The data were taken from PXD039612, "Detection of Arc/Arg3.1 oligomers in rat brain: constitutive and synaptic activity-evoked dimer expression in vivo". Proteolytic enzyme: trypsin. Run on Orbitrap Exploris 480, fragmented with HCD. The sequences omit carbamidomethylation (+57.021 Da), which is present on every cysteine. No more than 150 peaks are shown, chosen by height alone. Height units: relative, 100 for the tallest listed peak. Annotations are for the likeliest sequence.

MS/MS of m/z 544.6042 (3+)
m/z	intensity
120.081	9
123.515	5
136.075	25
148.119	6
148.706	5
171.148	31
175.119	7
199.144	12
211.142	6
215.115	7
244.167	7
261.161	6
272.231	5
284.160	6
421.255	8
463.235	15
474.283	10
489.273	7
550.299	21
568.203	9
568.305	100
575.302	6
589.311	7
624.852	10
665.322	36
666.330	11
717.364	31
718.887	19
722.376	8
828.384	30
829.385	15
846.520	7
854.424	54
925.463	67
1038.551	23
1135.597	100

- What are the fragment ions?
  175.119 = y1, 421.255 = y3, 550.299 = y4, 665.322 = y5, 828.384 = y6, 261.161 = b2, 489.273 = b4, 120.081 = imm. F, 136.075 = imm. Y, 666.330 = y5 M+1, 829.385 = y6 M+1

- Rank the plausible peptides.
  IFVEESVYDEFVR
Estimated probability: 0.99

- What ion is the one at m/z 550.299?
  The ion at m/z 550.299 is y4, corresponding to the last 4 residues (EFVR), charge 1+.

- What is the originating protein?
  Aldehyde dehydrogenase 1A1 (Aldh1a1, P51647), residues 309 to 321.

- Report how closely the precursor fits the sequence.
  Taking 544.6032 as the calculated m/z, the error equals +1.8 ppm.